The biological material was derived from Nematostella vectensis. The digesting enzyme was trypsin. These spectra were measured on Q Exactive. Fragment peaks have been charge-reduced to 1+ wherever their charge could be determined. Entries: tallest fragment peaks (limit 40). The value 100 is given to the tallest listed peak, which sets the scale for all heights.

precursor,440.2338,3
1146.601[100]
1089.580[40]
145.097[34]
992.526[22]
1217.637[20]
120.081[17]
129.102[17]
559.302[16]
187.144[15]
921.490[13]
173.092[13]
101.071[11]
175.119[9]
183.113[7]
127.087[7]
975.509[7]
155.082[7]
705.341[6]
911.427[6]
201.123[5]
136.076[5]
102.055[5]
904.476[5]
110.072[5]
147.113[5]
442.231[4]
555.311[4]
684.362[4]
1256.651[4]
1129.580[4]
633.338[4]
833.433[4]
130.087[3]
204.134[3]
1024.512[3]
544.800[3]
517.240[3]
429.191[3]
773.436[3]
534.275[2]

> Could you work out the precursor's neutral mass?
A neutral mass of 1317.680 Da follows from (m/z − 1.00728) × 3.

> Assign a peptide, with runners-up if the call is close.
TAGPAGYQELRR
Confidence: 99%

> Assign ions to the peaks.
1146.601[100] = y10
1089.580[40] = y9
145.097[34] = a2
992.526[22] = y8
1217.637[20] = y11
120.081[17] = n/a
129.102[17] = n/a
559.302[16] = n/a
187.144[15] = n/a
921.490[13] = y7
173.092[13] = b2
101.071[11] = Q immonium
175.119[9] = y1
183.113[7] = n/a
127.087[7] = n/a
975.509[7] = y8-NH3
155.082[7] = b2-H2O
705.341[6] = n/a
911.427[6] = n/a
201.123[5] = n/a
136.076[5] = Y immonium
102.055[5] = E immonium
904.476[5] = n/a
110.072[5] = n/a
147.113[5] = n/a
442.231[4] = n/a
555.311[4] = n/a
684.362[4] = n/a
1256.651[4] = n/a
1129.580[4] = y10-NH3
633.338[4] = n/a
833.433[4] = n/a
130.087[3] = n/a
204.134[3] = n/a
1024.512[3] = n/a
544.800[3] = n/a
517.240[3] = int(PAGYQ)
429.191[3] = n/a
773.436[3] = n/a
534.275[2] = n/a

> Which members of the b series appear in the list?
b2.

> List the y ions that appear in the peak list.
y1, y7, y8, y9, y10 and y11.